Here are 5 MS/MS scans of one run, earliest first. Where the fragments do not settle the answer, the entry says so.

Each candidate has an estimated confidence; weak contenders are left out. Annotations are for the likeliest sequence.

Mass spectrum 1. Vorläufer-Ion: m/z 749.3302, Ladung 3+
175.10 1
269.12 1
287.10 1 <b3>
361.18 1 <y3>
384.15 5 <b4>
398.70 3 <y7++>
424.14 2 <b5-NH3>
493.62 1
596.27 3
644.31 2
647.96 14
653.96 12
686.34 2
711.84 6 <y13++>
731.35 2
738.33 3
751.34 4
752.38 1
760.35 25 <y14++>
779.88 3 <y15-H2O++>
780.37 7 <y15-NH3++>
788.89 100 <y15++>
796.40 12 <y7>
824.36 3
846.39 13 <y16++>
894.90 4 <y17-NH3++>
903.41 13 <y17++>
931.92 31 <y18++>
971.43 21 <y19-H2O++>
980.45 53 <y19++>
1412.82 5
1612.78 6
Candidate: DGNPGNDGPP(ox)GRDGQP(ox)GHKGER (35%)

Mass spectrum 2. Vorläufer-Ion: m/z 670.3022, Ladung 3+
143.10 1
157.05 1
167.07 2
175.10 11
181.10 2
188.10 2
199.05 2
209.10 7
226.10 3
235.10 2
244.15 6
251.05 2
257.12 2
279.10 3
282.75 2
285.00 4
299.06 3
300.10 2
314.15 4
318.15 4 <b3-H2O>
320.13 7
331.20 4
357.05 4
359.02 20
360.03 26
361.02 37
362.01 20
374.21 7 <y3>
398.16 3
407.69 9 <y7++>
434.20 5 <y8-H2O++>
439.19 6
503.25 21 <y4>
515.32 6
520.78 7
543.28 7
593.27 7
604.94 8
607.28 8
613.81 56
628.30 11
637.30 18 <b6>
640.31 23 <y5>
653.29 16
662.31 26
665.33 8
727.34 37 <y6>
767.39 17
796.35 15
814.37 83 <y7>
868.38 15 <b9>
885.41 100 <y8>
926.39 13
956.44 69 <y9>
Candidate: TPHAETSSGGQAASSHEQAR (90%)

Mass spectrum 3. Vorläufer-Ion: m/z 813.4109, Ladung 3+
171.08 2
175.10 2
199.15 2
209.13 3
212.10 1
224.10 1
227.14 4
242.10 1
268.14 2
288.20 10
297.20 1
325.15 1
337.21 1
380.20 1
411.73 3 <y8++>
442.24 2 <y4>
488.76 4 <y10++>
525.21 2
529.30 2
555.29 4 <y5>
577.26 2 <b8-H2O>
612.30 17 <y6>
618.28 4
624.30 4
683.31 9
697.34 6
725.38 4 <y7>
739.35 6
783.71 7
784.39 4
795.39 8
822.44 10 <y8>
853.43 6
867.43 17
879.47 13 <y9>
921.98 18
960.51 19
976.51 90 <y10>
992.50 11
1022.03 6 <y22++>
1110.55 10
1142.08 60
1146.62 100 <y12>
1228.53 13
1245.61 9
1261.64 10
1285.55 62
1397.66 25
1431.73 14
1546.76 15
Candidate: GPPGSAGAP(ox)GKDGLNGLPGPIGP(ox)P(ox)GPR (25%) or GPPGSAGAP(ox)GKDGLNGLPGPIGPP(ox)GP(ox)R (5%)

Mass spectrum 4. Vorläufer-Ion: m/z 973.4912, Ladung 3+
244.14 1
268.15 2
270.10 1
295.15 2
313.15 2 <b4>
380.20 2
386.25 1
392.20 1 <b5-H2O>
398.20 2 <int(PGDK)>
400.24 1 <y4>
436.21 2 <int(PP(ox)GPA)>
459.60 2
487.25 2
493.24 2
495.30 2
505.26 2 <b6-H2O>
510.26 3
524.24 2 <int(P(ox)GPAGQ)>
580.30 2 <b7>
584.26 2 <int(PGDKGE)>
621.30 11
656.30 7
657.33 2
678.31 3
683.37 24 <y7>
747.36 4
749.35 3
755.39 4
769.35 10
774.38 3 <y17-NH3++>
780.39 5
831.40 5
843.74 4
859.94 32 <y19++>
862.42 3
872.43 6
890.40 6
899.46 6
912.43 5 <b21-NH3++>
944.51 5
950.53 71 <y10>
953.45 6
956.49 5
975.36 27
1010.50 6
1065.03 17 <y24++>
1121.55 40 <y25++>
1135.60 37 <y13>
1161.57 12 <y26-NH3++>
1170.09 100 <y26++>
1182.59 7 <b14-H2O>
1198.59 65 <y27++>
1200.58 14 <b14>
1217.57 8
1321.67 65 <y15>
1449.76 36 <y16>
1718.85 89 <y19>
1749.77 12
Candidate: GPTGPIGPP(ox)GPAGQPGDKGEGGAPGLP(ox)GIAGPR (35%)

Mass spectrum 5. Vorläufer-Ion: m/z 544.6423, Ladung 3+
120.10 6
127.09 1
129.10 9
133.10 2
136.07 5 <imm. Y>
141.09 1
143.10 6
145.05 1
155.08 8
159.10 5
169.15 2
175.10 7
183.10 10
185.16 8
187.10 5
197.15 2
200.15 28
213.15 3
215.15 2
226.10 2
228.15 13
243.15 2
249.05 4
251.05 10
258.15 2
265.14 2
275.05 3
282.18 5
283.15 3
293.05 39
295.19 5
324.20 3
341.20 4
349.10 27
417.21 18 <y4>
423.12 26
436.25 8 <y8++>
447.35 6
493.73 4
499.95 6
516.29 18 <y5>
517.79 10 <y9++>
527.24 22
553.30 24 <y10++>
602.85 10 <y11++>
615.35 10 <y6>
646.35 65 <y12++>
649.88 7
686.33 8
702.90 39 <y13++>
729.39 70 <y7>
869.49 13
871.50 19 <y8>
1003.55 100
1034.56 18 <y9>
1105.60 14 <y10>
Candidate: NLLSVAYK(me)NVVGGQR (90%)

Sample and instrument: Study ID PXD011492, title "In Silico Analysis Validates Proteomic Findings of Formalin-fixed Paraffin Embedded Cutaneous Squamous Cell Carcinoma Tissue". Sample: Homo sapiens. The study profiles the proteome of cutaneous squamous cell carcinoma against normal skin using formalin-fixed paraffin-embedded, laser-capture microdissected tissue. Tumor and matched normal skin from the same patients were analysed by label-free LC-MS/MS, and the altered proteins were checked against public protein and gene expression databases. Laser-capture microdissected FFPE tissue was extracted in RapiGest/TEAB with heat, reduced with TCEP, alkylated with iodoacetamide, digested with trypsin and desalted on Oasis HLB. Label-free LC-MS/MS was run on an LTQ Orbitrap. The protein sample was treated with trypsin for digestion. The instrument in this experiment was LTQ Orbitrap.